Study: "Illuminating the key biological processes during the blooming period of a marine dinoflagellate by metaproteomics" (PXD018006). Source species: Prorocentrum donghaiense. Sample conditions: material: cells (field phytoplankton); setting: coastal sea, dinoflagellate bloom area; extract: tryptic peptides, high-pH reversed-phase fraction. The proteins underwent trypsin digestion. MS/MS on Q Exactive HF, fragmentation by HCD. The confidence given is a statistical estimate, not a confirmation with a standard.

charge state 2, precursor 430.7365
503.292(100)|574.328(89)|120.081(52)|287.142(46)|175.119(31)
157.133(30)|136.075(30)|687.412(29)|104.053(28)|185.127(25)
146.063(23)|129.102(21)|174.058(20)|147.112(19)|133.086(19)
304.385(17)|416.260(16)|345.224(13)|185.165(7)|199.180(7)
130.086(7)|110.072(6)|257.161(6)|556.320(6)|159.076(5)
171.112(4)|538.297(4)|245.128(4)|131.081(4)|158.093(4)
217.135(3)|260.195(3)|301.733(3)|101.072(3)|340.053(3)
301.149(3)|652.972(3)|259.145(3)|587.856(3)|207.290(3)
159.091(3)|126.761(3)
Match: [+42.0106]-MLASALGR
Est. probability: 99%
Calculated monoisotopic mass: 859.4586 Da | Error: -0.1 ppm | Bond coverage: 6 of 7 | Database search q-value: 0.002 | Residues whose order the peaks leave open: L6-G7
Peak annotations:
503.292(100) = y5|574.328(89) = y6|120.081(52) = unassigned|287.142(46) = b2|175.119(31) = y1
157.133(30) = int(LA-CO)|136.075(30) = unassigned|687.412(29) = y7|104.053(28) = immonium M|185.127(25) = int(LA)
146.063(23) = a1|129.102(21) = unassigned|174.058(20) = b1|147.112(19) = unassigned|133.086(19) = unassigned
304.385(17) = unassigned|416.260(16) = y4|345.224(13) = y3|185.165(7) = unassigned|199.180(7) = unassigned
130.086(7) = unassigned|110.072(6) = unassigned|257.161(6) = unassigned|556.320(6) = y6-H2O|159.076(5) = int(AS)
171.112(4) = int(LG)|538.297(4) = unassigned|245.128(4) = unassigned|131.081(4) = int(AS-CO)|158.093(4) = y1-NH3
217.135(3) = unassigned|260.195(3) = unassigned|301.733(3) = unassigned|101.072(3) = unassigned|340.053(3) = unassigned
301.149(3) = unassigned|652.972(3) = unassigned|259.145(3) = a2|587.856(3) = unassigned|207.290(3) = unassigned
159.091(3) = unassigned|126.761(3) = unassigned